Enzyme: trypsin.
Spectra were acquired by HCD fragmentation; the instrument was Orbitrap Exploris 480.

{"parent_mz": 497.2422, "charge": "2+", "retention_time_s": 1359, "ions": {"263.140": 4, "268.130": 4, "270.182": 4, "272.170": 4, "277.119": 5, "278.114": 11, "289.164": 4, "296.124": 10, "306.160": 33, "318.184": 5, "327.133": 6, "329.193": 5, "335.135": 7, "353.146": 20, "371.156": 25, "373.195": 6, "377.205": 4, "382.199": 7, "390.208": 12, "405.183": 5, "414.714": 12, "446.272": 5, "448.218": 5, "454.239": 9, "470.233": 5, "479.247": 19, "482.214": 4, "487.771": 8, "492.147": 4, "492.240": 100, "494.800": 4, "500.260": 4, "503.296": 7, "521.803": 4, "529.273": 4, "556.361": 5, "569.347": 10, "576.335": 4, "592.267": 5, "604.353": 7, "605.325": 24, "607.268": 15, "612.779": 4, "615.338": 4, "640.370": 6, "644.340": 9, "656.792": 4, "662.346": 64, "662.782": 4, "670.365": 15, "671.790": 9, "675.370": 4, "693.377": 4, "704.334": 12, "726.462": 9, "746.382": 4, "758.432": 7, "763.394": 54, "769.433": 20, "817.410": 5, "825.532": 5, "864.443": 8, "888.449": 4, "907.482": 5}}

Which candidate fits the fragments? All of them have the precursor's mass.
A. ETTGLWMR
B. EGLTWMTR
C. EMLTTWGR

A, peptide ETTGLWMR. For the b and y ions, the match counts are 7 for A, 1 for B and 1 for C.

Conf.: 0.90
Marked peaks: 492.240 y3, 662.346 y5, 763.394 y6, 306.160 y2, 371.156 b4-H2O, 605.325 y4, 864.443 y7, 382.199 y6 2+, 373.195 y6-H2O 2+
Further peaks fit a co-eluting peptide: KAM[+15.9949]LEDIATLTGGR (3+, m/z 497.93): 289.164 y3, 390.208 y4, 503.296 y5, 704.334 b6, 817.410 b7, 888.449 b8